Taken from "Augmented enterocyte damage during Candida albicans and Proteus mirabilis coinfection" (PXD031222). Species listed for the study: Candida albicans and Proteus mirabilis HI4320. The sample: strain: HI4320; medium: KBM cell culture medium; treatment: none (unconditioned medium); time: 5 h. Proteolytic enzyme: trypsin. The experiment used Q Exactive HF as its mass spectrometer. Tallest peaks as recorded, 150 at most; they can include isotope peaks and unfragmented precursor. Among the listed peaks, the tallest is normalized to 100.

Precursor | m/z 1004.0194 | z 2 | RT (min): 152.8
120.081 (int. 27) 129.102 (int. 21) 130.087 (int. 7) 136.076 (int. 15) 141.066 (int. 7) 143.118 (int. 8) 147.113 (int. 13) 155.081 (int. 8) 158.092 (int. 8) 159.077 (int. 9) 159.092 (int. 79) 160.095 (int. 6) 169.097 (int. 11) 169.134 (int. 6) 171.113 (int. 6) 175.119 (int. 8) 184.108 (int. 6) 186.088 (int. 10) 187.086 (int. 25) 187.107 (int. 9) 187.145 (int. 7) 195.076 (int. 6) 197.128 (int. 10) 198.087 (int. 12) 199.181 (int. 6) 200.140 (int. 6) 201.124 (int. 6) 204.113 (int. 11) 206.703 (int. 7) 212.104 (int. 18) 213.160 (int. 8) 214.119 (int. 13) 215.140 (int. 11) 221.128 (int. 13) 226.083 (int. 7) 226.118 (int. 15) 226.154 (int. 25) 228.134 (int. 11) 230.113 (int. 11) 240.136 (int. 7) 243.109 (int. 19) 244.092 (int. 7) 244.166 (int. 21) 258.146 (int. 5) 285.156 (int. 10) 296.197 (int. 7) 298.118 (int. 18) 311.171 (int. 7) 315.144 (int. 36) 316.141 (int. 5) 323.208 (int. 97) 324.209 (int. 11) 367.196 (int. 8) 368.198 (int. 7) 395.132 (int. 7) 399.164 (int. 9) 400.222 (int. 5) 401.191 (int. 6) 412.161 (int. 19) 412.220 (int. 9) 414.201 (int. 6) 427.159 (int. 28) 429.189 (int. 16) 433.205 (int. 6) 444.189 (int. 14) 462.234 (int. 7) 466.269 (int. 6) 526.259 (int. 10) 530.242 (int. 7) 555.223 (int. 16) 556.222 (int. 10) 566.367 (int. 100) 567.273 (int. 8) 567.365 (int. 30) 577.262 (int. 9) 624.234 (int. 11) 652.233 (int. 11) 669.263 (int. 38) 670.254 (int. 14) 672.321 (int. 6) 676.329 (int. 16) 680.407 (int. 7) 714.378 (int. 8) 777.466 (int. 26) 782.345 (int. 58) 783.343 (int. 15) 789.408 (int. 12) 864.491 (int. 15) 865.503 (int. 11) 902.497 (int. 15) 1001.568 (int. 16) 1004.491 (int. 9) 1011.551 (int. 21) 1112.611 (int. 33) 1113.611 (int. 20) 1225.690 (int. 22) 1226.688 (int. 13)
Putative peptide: [Gln->pyro-Glu]-QEWQNLLTFSPNPPKPK
Reliability: confident, 98%
Matched intensity: 55%; Backbone bonds with an ion: 12 of 16; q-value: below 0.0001; Stretches of unproven order: Q1-W3, P13-K15
Peaks accounted for:
120.081: immonium F
129.102: y1-H2O
130.087: y1-NH3
147.113: y1
159.092: immonium W
160.095: immonium W isotope
226.154: y2-H2O
244.166: y2
323.208: internal-PPK
324.209: internal-PPK isotope
399.164: a3
427.159: b3
429.189: internal-WQN
433.205: internal-TFSP
444.189: internal-EWQ
555.223: b4
556.222: b4 isotope
566.367: y5
567.365: y5 isotope
652.233: b5-NH3
669.263: b5
680.407: y6
777.466: y7
782.345: b6
783.343: b6 isotope
864.491: y8
1011.551: y9
1112.611: y10
1113.611: y10 isotope
1225.690: y11
1226.688: y11 isotope